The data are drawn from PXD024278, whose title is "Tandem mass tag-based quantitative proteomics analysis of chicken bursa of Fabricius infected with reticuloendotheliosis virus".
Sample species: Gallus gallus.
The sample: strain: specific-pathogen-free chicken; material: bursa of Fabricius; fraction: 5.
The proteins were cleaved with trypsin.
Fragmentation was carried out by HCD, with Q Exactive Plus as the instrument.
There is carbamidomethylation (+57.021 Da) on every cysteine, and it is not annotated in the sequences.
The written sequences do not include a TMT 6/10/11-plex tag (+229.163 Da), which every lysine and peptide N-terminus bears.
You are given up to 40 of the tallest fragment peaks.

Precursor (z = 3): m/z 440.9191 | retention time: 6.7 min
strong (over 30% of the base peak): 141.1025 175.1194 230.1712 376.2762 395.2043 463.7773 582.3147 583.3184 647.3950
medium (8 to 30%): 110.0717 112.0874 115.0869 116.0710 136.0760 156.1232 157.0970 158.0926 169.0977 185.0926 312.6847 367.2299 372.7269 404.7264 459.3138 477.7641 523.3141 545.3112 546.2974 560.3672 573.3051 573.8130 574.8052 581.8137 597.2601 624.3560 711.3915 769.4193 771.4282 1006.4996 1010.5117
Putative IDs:
1) HKSDYGR | 99%
Mods: only the fixed ones
Elemental formula: C52[13C]8H95N15[15N]2O16
Theoretical neutral mass: 1319.7352 Da
Bonds covered: 5 of 6
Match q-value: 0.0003
Observed mass: 1319.735 Da
Order not fixed by the main ion series: S3-D4
Peak annotations: 175.1194 y1+, 395.2043 y3+, 597.2601 y5+, 477.7641 y6++, 367.2299 b1+, 463.7773 b4++, 545.3112 b5++, 158.0926 y1-NH3+, 110.0717 Imm-H, 112.0874 Imm-R-NH3, 136.0760 Imm-Y, 230.1712 whole tag